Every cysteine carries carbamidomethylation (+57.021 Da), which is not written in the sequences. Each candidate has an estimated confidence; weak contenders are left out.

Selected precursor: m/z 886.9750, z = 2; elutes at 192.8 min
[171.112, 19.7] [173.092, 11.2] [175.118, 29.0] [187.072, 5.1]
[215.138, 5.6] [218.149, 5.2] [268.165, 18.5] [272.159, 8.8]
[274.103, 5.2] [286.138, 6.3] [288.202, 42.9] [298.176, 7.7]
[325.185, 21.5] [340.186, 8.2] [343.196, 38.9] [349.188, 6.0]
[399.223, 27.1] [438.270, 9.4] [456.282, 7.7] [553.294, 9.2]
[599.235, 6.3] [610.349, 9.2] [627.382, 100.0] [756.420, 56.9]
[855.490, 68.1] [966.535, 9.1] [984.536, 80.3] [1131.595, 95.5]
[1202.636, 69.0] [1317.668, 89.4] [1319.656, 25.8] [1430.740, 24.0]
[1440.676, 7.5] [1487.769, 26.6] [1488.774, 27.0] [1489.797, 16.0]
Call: ATLGLDAFEVEPLELR [0.99]
PTMs: none | Calculated monoisotopic mass: 1771.9356 Da | Precursor mass error: -0.1 ppm | Intensity explained: 92% | Backbone bonds with an ion: 12 of 15 | Neutral mass: 1771.935 Da | Cleavage: one end was not made by the enzyme
Marked peaks: y5 (627.382); y9 (1131.595); y11 (1317.668); y8 (984.536); y10 (1202.636); y7 (855.490); y6 (756.420); y2 (288.202); b4 (343.196); y1 (175.118); internal-LGLD (399.223); y13+i (1488.774); y13 (1487.769); y12 (1430.740); b4-H2O (325.185); internal-LG (171.112); b3-H2O (268.165); b2 (173.092); b5-H2O (438.270); b6-H2O (553.294); y5-NH3 (610.349); y8-H2O (966.535); internal-TLG (272.159); internal-EPL (340.186); b5 (456.282); internal-GLD (286.138); internal-TL (215.138); internal-DA (187.072)

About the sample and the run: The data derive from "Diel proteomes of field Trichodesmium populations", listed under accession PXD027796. Sample details: organism: Trichodesmium; material: colonies of mixed morphology; setting: open ocean surface, subtropical Atlantic; extract: SDS protein extract, tryptic digest. Digest: trypsin. The peptides were measured on Q Exactive HF.